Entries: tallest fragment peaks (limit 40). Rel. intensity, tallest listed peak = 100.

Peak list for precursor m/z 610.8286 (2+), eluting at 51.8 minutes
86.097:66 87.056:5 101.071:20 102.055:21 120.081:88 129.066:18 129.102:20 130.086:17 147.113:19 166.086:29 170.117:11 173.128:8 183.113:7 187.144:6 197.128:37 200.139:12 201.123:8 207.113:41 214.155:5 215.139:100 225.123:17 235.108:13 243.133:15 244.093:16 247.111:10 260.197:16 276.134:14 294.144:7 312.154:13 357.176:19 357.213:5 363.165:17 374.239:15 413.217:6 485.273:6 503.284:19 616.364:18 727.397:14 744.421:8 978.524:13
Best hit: EISFQIENIK - 99%
Mods: none
Chemical formula: C55H89N13O18
Calculated monoisotopic mass: 1219.6449 Da
Mass error: -1.8 ppm
Matched intensity: 82%
Bond coverage: 7 of 9
Protein: Collagen alpha-6(VI) chain (COL6A6, A6NMZ7)
Protein's organism: Homo sapiens
Observed mass: 1219.643 Da
Assignments:
147.113 → y1
260.197 → y2
374.239 → y3
503.284 → y4
616.364 → y5
744.421 → y6
978.524 → y8
243.133 → b2
129.102 → y1-H2O
130.086 → y1-NH3
357.213 → y3-NH3
485.273 → y4-H2O
727.397 → y6-NH3
225.123 → b2-H2O
312.154 → b3-H2O
102.055 → a1
215.139 → a2
173.128 → internal IS-CO
183.113 → internal IS-H2O
201.123 → internal IS
207.113 → internal SF-CO
235.108 → internal SF
244.093 → internal EN
276.134 → internal FQ
357.176 → internal IEN
363.165 → internal SFQ
86.097 → L/I immonium
87.056 → N immonium
101.071 → Q immonium
120.081 → F immonium

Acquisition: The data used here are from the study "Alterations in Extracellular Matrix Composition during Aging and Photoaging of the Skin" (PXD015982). Organism: Homo sapiens. The sample: material: skin, inner arm (sun-protected). The protease here was trypsin. Instrument for these spectra: LTQ Orbitrap Velos.